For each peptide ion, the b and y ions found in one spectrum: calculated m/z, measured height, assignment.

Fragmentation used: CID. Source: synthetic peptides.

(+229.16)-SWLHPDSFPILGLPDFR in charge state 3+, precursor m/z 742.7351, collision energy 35
317.202 (1) = b1
322.187 (64) = y2
324.179 (3) = y5^2+
377.216 (19) = b4^2+
425.742 (2) = b5^2+
437.214 (1) = y3
483.256 (36) = b6^2+
503.282 (9) = b2
514.300 (13) = y9^2+
526.772 (18) = b7^2+
534.267 (25) = y4
587.835 (2) = y10^2+
600.306 (24) = b8^2+
616.366 (33) = b3
647.351 (13) = y5
648.832 (18) = b9^2+
688.864 (2) = y12^2+
704.373 (69) = y6
705.374 (81) = b10^2+
753.424 (68) = b4
761.916 (52) = b11^2+
790.427 (46) = b12^2+
805.920 (4) = y14^2+
817.457 (34) = y7
846.969 (47) = b13^2+
895.496 (1) = b14^2+
930.541 (15) = y8
953.009 (90) = b15^2+
955.502 (1) = y16^2+
965.504 (4) = b6
1026.543 (3) = b16^2+
1027.594 (100) = y9
1052.536 (2) = b7
1174.662 (6) = y10
1199.605 (15) = b8
1261.694 (9) = y11
1376.721 (2) = y12
1409.741 (1) = b10
1473.774 (6) = y13

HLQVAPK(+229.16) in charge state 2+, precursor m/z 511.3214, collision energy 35
251.150 (70) = b2
322.221 (1) = y4^2+
376.276 (75) = y1
379.209 (20) = b3
386.250 (1) = y5^2+
442.792 (5) = y6^2+
473.328 (100) = y2
478.277 (47) = b4
544.366 (61) = y3
549.314 (58) = b5
643.434 (52) = y4
646.367 (3) = b6
771.493 (95) = y5
884.577 (6) = y6

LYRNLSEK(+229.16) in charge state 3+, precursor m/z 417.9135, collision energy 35
188.642 (2) = y1^2+
217.132 (3) = b3^2+
253.163 (4) = y2^2+
274.153 (1) = b4^2+
277.155 (6) = b2
296.679 (20) = y3^2+
330.695 (20) = b5^2+
353.221 (4) = y4^2+
374.211 (69) = b6^2+
376.276 (78) = y1
410.242 (3) = y5^2+
433.256 (3) = b3
438.732 (28) = b7^2+
488.293 (54) = y6^2+
505.318 (100) = y2
547.299 (8) = b4
569.825 (23) = y7^2+
592.350 (26) = y3
660.383 (16) = b5
747.415 (9) = b6

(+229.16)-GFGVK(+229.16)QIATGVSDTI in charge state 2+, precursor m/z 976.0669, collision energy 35
434.260 (3) = b2
491.282 (3) = b3
590.350 (4) = b4
591.298 (1) = y6
594.879 (18) = b7^2+
630.397 (20) = b8^2+
681.396 (25) = y11^2+
692.346 (2) = y7
709.432 (35) = b10^2+
758.966 (35) = b11^2+
759.440 (18) = y13^2+
763.383 (2) = y8
802.482 (20) = b12^2+
859.996 (100) = b13^2+
876.467 (1) = y9
910.520 (23) = b14^2+
947.608 (9) = b5
1075.666 (12) = b6
1188.750 (17) = b7
1259.788 (14) = b8
1360.835 (5) = b9
1361.784 (6) = y11
1417.857 (2) = b10
1516.925 (2) = b11
1517.874 (3) = y13
1664.942 (1) = y14

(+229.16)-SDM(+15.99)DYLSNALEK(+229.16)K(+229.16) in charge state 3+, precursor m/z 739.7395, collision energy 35
367.270 (20) = y2^2+
432.229 (40) = b2
694.292 (40) = b4
733.534 (20) = y2
762.464 (100) = y9^2+
893.495 (20) = y11^2+

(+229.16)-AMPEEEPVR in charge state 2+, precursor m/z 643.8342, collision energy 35
274.187 (14) = y2
301.207 (42) = b1
371.240 (55) = y3
428.214 (4) = y7^2+
432.248 (67) = b2
493.734 (2) = y8^2+
500.283 (61) = y4
529.301 (6) = b3
629.325 (41) = y5
658.343 (32) = b4
758.368 (4) = y6
787.386 (57) = b5
855.421 (96) = y7
916.428 (100) = b6
986.461 (19) = y8
1013.481 (16) = b7
1112.550 (24) = b8

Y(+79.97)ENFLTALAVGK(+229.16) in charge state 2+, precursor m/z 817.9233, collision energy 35
373.080 (2) = b2
376.276 (30) = y1
433.297 (100) = y2
487.122 (3) = b3
532.366 (64) = y3
574.866 (2) = y9^2+
603.403 (83) = y4
631.887 (2) = y10^2+
634.191 (14) = b4
696.408 (4) = y11^2+
716.487 (33) = y5
747.275 (27) = b5
787.524 (36) = y6
848.323 (8) = b6
888.572 (43) = y7
919.360 (13) = b7
1001.656 (13) = y8
1032.444 (38) = b8
1103.481 (34) = b9
1148.724 (5) = y9
1202.549 (55) = b10
1259.571 (18) = b11
1262.767 (2) = y10
1391.810 (1) = y11

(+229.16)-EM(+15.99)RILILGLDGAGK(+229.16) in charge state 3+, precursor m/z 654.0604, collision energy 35
433.297 (25) = y2
561.356 (83) = y4
586.357 (8) = b8^2+
642.899 (8) = b9^2+
676.383 (17) = y5
700.413 (100) = b10^2+
728.923 (8) = b11^2+
764.442 (17) = b12^2+
801.484 (17) = y13^2+
846.488 (17) = y7

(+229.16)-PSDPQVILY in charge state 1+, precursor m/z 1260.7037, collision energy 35
414.255 (3) = b2
529.282 (100) = b3
732.429 (3) = y6
754.393 (17) = b5
853.462 (44) = b6
966.546 (63) = b7
1079.630 (64) = b8

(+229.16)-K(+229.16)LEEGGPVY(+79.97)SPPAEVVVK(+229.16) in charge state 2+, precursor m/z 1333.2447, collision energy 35
376.276 (8) = y1
475.344 (18) = y2
574.413 (17) = y3
587.428 (24) = b1
673.481 (17) = y4
699.368 (2) = y10^2+
700.512 (18) = b2
748.902 (1) = y11^2+
756.399 (3) = b9^2+
799.915 (3) = b10^2+
802.524 (13) = y5
829.555 (40) = b3
848.442 (2) = b11^2+
873.561 (7) = y6
896.968 (1) = b12^2+
932.487 (5) = b13^2+
958.597 (62) = b4
970.613 (11) = y7
983.492 (2) = y16^2+
997.008 (7) = b14^2+
1015.619 (28) = b5
1040.034 (2) = y17^2+
1046.542 (16) = b15^2+
1067.666 (100) = y8
1072.640 (40) = b6
1096.076 (10) = b16^2+
1145.610 (15) = b17^2+
1154.698 (34) = y9
1169.693 (11) = b7
1268.761 (44) = b8
1397.728 (14) = y10
1496.796 (6) = y11
1511.791 (20) = b9
1593.849 (16) = y12
1598.823 (27) = b10
1650.870 (13) = y13
1695.876 (2) = b11
1707.892 (29) = y14
1792.929 (1) = b12
1836.935 (2) = y15
1863.966 (7) = b13
1965.977 (2) = y16
1993.008 (9) = b14